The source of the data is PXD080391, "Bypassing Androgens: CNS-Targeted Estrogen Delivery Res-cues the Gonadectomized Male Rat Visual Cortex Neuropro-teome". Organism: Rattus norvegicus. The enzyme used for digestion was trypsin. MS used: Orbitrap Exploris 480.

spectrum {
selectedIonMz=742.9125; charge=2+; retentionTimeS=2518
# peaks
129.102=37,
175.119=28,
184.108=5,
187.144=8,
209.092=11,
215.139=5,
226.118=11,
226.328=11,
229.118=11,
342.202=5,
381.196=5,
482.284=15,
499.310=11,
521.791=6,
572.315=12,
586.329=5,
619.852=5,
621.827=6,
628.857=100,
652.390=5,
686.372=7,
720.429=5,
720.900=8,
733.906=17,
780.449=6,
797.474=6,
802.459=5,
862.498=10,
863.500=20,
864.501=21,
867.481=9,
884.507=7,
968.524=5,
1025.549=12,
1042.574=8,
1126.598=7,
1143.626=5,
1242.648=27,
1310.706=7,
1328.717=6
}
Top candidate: LDLTGTSGAAVPARR (confident, 99%)
Mods: none
Precursor mass error: -0.2 ppm
Share of listed intensity explained: 61%
Backbone bonds with an ion: 8 of 14
Order not shown by the fragments: G5-T6, G8-V11, P12-R14
Matched peaks: 175.12 y1; 187.14 LT-CO internal; 215.14 LT internal; 229.12 b2; 342.20 b3; 482.28 y4-NH3; 499.31 y4; 521.79 y11++; 572.32 y12++; 619.85 y13-H2O++; 628.86 y13++; 652.39 y6-NH3; 686.37 y14++; 733.91 parent-H2O++; 780.45 y8-NH3; 797.47 y8; 867.48 y9-NH3; 884.51 y9; 1025.55 y11-NH3; 1042.57 y11; 1126.60 y12-NH3; 1143.63 y12; 1310.71 b14